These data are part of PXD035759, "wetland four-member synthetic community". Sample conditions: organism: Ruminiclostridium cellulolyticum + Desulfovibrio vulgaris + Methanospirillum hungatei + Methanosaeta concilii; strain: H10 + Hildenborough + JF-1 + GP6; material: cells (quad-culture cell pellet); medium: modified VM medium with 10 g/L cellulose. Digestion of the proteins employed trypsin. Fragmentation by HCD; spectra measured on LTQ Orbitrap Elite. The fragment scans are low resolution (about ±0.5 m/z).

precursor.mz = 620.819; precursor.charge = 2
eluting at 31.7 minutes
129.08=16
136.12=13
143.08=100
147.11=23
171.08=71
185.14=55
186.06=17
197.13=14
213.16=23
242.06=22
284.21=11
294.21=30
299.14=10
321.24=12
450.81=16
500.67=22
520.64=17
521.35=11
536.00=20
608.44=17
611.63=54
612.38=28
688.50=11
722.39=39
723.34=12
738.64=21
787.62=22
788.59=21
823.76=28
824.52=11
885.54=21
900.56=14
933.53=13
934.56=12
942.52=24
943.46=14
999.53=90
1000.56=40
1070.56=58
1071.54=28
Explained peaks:
- 147.11: y1 +K
- 294.21: y2 +F
- 521.35: y4 +NI
- 608.44: y5 +S
- 722.39: y6 +N
- 885.54: y7 +Y
- 942.52: y8 +G
- 999.53: y9 +G
- 1070.56: y10 +A
- 536.00: y10²⁺
- 171.08: b2 +GL
- 242.06: b3 +A
- 299.14: b4 +G
- 129.08: y1-H2O
- 143.08: a2
- 611.63: precursor-H2O²⁺
- 136.12: immonium Y
- 723.34: y6 isotope
- 943.46: y8 isotope
- 1000.56: y9 isotope
- 1071.54: y10 isotope
Top hit: GLAGGYNSNIFK 99%
PTMs: none | Theoretical neutral mass: 1239.6248 Da | Species: Ruminiclostridium cellulolyticum | Precursor neutral mass: 1239.623 Da | Order not fixed by the main ion series: G1-L2, N9-I10